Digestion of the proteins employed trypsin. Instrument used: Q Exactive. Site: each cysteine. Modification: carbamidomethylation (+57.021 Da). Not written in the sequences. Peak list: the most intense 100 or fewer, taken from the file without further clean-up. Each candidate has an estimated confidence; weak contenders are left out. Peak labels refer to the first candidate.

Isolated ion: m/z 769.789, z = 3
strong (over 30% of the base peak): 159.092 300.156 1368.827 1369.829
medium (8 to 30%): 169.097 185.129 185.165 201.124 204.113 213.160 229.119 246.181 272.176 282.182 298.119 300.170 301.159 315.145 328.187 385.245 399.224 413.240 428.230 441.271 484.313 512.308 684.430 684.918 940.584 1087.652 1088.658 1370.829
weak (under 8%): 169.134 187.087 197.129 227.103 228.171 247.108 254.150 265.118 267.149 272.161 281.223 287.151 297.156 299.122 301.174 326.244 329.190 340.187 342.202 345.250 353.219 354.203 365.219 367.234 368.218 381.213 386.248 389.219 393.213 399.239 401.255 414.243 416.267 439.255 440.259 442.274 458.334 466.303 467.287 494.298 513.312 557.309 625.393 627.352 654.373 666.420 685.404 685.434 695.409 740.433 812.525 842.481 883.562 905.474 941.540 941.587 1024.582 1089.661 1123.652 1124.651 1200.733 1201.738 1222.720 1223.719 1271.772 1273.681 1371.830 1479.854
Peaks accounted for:
  246.181 y(2) +VK
  345.250 y(3) +V
  458.334 y(4) +I
  684.430 y(6) +PE
  812.525 y(7) +K
  883.562 y(8) +A
  940.584 y(9) +G
  1087.652 y(10) +F
  1200.733 y(11) +L
  1271.772 y(12) +A
  1368.827 y(13) +P
  684.918 y(13) 2+
  185.129 b(2) +LA
  300.156 b(3) +D
  413.240 b(4) +L
  512.308 b(5) +V
  625.393 b(6) +L
  228.171 y(2)-H2O
  666.420 y(6)-H2O
  1479.854 y(14)-NH3
  740.433 y(14)-NH3 2+
  494.298 b(5)-H2O
  272.161 a(3)
  385.245 a(4)
  484.313 a(5)
  169.097 int. PA
  185.165 int. LV-CO
  201.124 int. DL-CO
  213.160 int. LV
  227.103 int. PE
  229.119 int. DL
  272.176 int. LW-CO
  282.182 int. PAL
  287.151 int. WQ-CO
  297.156 int. QPA
  300.170 int. LW
  315.145 int. WQ
  326.244 int. LVL
  328.187 int. DLV
  340.187 int. PEI
  342.202 int. EIV
  389.219 int. ALFG
  399.224 int. ADLV
  399.239 int. VLW
  428.230 int. LWQ
  439.255 int. PEIV
  441.271 int. DLVL
  557.309 int. PALFGA
  159.092 immonium W
  301.159 b(3) isotope
  301.174 int. LW isotope
  329.190 int. DLV isotope
  386.248 a(4) isotope
  414.243 b(4) isotope
  442.274 int. DLVL isotope
  513.312 b(5) isotope
  685.434 y(6) isotope
  941.587 y(9) isotope
  1088.658 y(10) isotope
  1089.661 y(10) 2nd isotope
  1201.738 y(11) isotope
  1369.829 y(13) isotope
  1370.829 y(13) 2nd isotope
  1371.830 y(13) 3rd isotope
Possible identities:
1) LADLVLWQPALFGAKPEIVVK, 99%
Calculated mass: 2306.3402 Da; Matched intensity: 84%; Backbone bonds with an ion: 16 of 20; Neutral mass: 2306.345 Da; Stretches of unproven order: L1-A2, W7-Q8, P16-E17, V20-K21